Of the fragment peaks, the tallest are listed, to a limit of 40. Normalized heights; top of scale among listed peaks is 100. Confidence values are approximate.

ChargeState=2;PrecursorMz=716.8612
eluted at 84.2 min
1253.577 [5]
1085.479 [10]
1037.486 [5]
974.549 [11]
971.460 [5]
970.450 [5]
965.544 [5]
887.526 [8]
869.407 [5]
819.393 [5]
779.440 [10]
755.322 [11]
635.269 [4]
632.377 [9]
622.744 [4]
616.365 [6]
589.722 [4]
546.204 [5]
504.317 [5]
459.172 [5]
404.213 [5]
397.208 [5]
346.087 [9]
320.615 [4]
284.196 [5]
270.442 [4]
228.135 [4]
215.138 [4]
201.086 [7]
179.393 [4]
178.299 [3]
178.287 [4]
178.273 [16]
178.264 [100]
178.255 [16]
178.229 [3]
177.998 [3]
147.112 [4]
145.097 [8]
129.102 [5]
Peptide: C(+39.99)MALSTAVLVGEAK [35%]
Precursor neutral mass: 1431.708 Da
Peaks accounted for: 147.112 y1 +K, 404.213 y4 +GEA, 616.365 y6 +LV, 887.526 y9 +TAV, 974.549 y10 +S, 346.087 b3 +C(+39.99)MA, 459.172 b4 +L, 546.204 b5 +S, 129.102 y1-H2O

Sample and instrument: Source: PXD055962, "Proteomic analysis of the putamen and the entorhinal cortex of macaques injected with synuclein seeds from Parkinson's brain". Baboons were injected in the striatum with small or large alpha-synuclein proteopathic seeds purified from Parkinson's disease brains to study prion-like spreading in primates. Proteomics of the putamen (local) and entorhinal cortex (distant) was performed to assess temporal and spatial responses to seed injection. Recorded for this sample: organism: Papio (baboon). For digestion, trypsin was used. Instrument: Orbitrap Fusion Lumos; fragmentation: HCD.